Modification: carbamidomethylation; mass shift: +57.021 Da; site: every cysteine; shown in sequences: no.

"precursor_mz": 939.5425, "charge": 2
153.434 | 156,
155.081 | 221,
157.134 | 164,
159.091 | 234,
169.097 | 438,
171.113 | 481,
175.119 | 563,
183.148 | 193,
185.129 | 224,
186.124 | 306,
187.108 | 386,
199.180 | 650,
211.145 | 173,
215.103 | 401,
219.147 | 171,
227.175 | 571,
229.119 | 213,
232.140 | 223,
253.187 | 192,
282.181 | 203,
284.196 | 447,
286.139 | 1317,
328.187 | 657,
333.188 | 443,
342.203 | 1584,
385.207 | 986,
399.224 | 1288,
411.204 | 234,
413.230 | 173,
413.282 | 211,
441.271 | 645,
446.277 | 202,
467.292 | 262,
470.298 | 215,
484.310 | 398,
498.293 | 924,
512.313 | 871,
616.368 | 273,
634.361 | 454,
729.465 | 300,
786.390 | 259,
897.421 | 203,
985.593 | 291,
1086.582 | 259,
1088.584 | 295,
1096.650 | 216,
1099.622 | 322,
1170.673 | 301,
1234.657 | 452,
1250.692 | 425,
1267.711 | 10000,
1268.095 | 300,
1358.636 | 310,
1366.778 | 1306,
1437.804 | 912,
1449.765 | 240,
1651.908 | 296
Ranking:
1. LIDVAVPANQQLGLITGR, 0.99
Modifications: none; Elemental formula: C83H144N24O25; Precursor error: -1.6 ppm; Explained intensity: 80%; From protein: Bifunctional protein: Zn-dependent hydrolase including glyoxylases (N-terminal) and Rhodanese-related sulfurtransferase (C-terminal) (Rmet_3484, Q1LHM0); Residues: 222-239; Organism: Cupriavidus metallidurans; Neutral mass: 1877.070 Da
Peak identities: int PA at 169.097, int VA at 171.113, y1 at 175.119, int DV-CO at 187.108, a2 at 199.180, int DV at 215.103, b2 at 227.175, int ID at 229.119, y2 at 232.140, int LGL at 284.196, int DVA at 286.139, int IDV at 328.187, y3 at 333.188, b3 at 342.203, int DVAV at 385.207, int IDVA at 399.224, b4 at 441.271, y4 at 446.277, a5 at 484.310, b5 at 512.313, y6 at 616.368, y12²⁺ at 634.361, y7 at 729.465, y9 at 985.593, y10 at 1099.622, y11 at 1170.673, y12-NH3 at 1250.692, y12 at 1267.711, y13 at 1366.778, y14 at 1437.804, y16 at 1651.908

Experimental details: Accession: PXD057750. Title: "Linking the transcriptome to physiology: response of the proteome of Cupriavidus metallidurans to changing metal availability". The sample is from Cupriavidus metallidurans CH34. Sample details: medium: Tris-buffered mineral salt medium with sodium gluconate. Protease: trypsin. Which instrument and fragmentation? Orbitrap Exploris 480 and HCD.